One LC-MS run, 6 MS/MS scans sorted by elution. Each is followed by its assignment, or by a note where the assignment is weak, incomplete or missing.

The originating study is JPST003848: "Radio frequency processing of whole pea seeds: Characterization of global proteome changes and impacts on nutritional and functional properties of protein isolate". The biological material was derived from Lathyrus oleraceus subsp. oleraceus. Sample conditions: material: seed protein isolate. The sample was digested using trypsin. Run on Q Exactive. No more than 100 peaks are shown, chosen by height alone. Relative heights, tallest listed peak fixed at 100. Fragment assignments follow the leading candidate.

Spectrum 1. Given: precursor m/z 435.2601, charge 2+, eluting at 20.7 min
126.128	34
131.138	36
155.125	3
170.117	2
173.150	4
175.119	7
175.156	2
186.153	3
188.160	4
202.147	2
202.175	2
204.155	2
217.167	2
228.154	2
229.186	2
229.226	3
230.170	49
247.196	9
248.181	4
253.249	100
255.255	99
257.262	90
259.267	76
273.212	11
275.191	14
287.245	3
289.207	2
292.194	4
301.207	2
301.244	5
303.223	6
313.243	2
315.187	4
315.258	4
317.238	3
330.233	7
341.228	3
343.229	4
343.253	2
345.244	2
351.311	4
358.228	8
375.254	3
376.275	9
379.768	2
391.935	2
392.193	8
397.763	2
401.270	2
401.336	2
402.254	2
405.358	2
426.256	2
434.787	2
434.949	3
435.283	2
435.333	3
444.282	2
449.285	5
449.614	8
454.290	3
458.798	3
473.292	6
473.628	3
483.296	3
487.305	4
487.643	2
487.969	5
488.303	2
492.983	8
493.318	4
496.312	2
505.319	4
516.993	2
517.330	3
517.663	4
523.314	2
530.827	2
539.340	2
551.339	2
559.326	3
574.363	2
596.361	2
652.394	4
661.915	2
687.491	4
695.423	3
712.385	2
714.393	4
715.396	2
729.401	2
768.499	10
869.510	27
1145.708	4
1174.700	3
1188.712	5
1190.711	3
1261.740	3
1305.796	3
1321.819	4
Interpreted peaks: -
ID: not identified

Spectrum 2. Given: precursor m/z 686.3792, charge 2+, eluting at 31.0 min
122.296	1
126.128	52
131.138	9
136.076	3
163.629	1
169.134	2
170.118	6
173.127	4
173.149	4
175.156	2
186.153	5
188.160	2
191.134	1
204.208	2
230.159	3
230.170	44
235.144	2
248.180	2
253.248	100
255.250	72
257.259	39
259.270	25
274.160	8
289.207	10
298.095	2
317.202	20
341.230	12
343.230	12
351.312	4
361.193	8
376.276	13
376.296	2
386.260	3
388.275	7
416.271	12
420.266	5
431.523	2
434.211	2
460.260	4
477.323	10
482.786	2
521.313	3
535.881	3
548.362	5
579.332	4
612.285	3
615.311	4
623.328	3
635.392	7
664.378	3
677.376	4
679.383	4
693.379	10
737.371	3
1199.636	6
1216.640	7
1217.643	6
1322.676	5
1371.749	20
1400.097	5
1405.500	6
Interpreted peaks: -
ID: unidentified

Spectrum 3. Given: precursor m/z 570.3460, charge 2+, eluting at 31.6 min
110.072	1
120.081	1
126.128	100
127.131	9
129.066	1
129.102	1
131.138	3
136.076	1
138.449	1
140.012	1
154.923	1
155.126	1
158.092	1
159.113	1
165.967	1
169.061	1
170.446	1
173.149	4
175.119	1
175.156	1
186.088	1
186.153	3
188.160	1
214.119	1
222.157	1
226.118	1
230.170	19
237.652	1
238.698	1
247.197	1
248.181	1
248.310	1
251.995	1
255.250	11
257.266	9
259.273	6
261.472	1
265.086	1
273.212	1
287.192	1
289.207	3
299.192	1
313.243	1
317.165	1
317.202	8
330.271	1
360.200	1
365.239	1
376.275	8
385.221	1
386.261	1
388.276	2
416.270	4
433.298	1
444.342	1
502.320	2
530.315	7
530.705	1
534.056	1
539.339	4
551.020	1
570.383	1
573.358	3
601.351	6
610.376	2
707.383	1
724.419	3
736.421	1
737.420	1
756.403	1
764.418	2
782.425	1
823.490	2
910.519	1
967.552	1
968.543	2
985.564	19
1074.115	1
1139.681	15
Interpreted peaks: -
ID: unknown

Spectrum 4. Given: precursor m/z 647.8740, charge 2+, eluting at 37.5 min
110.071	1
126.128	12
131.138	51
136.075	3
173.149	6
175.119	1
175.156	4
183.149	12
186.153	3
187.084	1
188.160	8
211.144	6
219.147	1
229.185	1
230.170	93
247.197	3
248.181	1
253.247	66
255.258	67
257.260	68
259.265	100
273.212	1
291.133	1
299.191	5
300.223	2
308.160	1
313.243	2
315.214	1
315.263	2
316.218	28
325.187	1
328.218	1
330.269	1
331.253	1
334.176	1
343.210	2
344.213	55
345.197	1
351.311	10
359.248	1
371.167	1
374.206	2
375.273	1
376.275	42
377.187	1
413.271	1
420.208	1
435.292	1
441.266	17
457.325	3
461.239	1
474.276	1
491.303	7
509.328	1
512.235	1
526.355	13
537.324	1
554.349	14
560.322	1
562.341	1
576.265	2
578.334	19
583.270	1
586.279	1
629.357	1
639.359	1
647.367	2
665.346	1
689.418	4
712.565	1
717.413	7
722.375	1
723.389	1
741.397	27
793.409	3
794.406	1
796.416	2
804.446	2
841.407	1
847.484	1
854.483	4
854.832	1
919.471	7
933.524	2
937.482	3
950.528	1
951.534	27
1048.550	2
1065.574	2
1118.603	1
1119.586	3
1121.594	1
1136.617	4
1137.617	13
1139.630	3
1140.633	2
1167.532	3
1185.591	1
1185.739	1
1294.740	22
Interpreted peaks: -
ID: unidentified

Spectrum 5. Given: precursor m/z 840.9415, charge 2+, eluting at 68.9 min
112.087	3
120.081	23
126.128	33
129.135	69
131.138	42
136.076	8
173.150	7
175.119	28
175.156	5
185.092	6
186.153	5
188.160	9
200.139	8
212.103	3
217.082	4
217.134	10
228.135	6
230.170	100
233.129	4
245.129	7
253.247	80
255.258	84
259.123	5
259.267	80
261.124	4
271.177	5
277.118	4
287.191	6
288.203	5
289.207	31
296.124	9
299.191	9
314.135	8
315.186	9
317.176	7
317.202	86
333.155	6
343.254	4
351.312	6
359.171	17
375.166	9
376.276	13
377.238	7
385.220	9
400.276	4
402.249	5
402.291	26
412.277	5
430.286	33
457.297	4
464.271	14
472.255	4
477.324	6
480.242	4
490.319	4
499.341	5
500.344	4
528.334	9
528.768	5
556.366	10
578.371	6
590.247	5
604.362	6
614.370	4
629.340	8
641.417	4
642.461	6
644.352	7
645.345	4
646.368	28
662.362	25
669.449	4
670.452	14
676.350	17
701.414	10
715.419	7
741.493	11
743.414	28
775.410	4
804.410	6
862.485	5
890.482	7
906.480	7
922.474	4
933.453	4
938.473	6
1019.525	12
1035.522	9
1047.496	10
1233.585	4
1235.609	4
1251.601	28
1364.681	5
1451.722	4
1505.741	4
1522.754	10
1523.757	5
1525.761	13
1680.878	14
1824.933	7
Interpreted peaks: -
ID: unassigned

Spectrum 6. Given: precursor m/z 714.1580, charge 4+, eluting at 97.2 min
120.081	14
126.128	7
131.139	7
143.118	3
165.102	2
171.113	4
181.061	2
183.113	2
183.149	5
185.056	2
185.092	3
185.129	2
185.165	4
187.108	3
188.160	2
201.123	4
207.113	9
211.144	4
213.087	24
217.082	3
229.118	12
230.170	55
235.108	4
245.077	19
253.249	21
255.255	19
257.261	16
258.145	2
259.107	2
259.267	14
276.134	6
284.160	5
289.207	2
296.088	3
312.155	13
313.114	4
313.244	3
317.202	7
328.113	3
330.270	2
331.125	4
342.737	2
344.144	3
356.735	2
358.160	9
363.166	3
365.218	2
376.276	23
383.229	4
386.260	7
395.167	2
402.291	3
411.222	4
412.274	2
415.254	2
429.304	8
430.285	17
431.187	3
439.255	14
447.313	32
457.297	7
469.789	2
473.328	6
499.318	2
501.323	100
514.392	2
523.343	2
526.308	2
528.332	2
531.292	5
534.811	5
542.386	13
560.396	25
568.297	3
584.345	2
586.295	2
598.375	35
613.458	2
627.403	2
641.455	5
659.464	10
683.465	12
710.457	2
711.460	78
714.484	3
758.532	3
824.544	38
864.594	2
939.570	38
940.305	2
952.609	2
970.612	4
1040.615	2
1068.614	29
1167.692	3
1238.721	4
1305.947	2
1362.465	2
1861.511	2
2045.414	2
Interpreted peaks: -
ID: no peptide assigned